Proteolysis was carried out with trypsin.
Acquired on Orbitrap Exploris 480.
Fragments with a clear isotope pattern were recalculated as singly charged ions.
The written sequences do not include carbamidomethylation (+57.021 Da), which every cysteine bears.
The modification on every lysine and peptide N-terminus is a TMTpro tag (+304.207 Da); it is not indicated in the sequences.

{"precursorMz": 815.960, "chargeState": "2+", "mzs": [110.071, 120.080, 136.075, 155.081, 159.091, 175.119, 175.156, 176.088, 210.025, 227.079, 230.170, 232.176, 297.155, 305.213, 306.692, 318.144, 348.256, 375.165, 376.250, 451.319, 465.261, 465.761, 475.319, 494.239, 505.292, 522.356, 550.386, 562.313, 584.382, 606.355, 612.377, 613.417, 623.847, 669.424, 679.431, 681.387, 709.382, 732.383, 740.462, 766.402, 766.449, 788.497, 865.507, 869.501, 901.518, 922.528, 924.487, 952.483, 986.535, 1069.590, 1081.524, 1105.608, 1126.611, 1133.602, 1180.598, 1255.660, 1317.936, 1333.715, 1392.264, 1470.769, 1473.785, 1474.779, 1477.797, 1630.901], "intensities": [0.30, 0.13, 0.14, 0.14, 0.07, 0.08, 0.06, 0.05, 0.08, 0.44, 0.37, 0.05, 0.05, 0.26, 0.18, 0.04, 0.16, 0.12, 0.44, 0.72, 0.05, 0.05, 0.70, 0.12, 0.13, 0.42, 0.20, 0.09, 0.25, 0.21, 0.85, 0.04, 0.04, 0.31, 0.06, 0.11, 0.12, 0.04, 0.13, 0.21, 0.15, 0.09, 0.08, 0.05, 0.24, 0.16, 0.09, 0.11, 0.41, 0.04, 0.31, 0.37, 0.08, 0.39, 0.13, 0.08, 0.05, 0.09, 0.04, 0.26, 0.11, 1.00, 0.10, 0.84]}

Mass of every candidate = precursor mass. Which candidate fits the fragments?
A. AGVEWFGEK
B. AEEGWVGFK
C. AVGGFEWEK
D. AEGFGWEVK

D, i.e. AEGFGWEVK. Matched b and y ions by option: 4 for A, 6 for B, 6 for C and 16 for D.

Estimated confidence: 0.99
Peaks accounted for: imm F = 120.080; imm W = 159.091; intact tag = 305.213; a1 = 348.256; b1 = 376.250; y1 = 451.319; b2 = 505.292; y2 = 550.386; b3 = 562.313; y3 = 679.431; a4 = 681.387; b4 = 709.382; b5 = 766.402; y4 = 865.507; y5 = 922.528; a6 = 924.487; b6 = 952.483; y6 = 1069.590; b7 = 1081.524; y7 = 1126.611; b8 = 1180.598; y8 = 1255.660; parent = 1630.901